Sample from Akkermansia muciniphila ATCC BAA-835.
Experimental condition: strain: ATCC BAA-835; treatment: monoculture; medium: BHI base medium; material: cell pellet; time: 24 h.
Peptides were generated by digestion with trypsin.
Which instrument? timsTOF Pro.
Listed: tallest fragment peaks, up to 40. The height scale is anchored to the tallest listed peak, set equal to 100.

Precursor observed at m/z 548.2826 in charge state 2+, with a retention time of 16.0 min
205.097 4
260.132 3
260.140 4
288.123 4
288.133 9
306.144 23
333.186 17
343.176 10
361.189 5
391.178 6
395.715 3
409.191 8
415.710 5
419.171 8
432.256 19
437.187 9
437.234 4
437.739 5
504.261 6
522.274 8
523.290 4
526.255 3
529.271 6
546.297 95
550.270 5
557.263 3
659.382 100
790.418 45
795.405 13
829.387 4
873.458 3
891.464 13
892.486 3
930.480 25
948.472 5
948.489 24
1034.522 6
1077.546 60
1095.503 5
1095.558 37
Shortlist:
#1 FGTMINVTGR	99%
Modifications: none
Formula: C47H78N14O14S
Calculated mass: 1094.5543 Da
Error: -3.3 ppm
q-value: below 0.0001
From protein: Ferredoxin (Amuc_1611, B2ULY7)
Precursor neutral mass: 1094.551 Da
Assigned peaks:
333.186  y3+
432.256  y4+
546.297  y5+
659.382  y6+
790.418  y7+
395.715  y7++
891.464  y8+
948.489  y9+
205.097  b2+
306.144  b3+
437.187  b4+
550.270  b5+
529.271  y5-NH3+
873.458  y8-H2O+
437.234  y8-H2O++
930.480  y9-H2O+
288.133  b3-H2O+
419.171  b4-H2O+
409.191  a4+
522.274  a5+
1095.558  p+